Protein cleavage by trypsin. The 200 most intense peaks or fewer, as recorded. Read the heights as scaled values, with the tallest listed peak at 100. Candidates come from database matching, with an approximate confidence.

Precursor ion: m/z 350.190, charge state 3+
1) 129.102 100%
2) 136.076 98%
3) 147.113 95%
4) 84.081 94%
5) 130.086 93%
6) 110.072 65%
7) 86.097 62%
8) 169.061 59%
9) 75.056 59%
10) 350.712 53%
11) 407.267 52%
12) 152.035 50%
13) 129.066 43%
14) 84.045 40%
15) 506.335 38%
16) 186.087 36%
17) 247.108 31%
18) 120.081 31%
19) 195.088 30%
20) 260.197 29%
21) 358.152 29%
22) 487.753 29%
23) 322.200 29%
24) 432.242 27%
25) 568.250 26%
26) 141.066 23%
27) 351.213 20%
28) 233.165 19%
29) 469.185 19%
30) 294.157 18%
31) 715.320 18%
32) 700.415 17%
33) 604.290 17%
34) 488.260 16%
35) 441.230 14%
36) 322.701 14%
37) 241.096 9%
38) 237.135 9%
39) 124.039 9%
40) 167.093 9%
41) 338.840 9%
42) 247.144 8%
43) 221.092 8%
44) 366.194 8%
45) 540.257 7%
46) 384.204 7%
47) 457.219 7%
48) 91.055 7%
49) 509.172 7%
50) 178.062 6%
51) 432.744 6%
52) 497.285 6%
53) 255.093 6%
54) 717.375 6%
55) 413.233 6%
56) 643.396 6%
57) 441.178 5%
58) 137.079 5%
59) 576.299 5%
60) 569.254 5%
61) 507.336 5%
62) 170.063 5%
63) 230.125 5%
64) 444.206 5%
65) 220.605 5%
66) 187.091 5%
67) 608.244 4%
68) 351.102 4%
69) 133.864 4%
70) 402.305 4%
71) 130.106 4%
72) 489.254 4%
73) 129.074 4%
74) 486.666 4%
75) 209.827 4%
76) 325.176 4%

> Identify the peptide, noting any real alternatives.
GQYGHVFIK [near certain]

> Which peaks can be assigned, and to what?
| m/z | ion |
|---|---|
| 129.102 | y1-18 |
| 136.076 | Y immonium |
| 147.113 | y1 |
| 84.081 | K-17 immonium |
| 130.086 | y1-17 |
| 110.072 | H immonium |
| 86.097 | L/I immonium |
| 169.061 | b2-17 |
| 407.267 | y3 |
| 84.045 | Q-17 immonium |
| 506.335 | y4 |
| 186.087 | b2 |
| 120.081 | F immonium |
| 195.088 | internal GH |
| 260.197 | y2 |
| 358.152 | internal YGH |
| 487.753 | y8-17^2 |
| 322.200 | y5^2 |
| 432.242 | y7^2 |
| 294.157 | internal GHV |
| 700.415 | y6 |
| 322.701 | y5^2 M+1 |
| 237.135 | internal HV |
| 167.093 | internal GH-28 |
| 247.144 | internal VF |
| 221.092 | internal YG |
| 384.204 | internal HVF |
| 457.219 | internal YGHV |
| 432.744 | y7^2 M+1 |
| 497.285 | internal HVFI |
| 643.396 | y5 |
| 137.079 | Y immonium M+1 |
| 507.336 | y4 M+1 |
| 170.063 | b2-17 M+1 |
| 187.091 | b2 M+1 |
| 130.106 | y1-18 M+1 |

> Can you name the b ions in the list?
b2.

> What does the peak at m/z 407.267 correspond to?
m/z 407.267 = y3; the last 3 residues (FIK), charge 1+.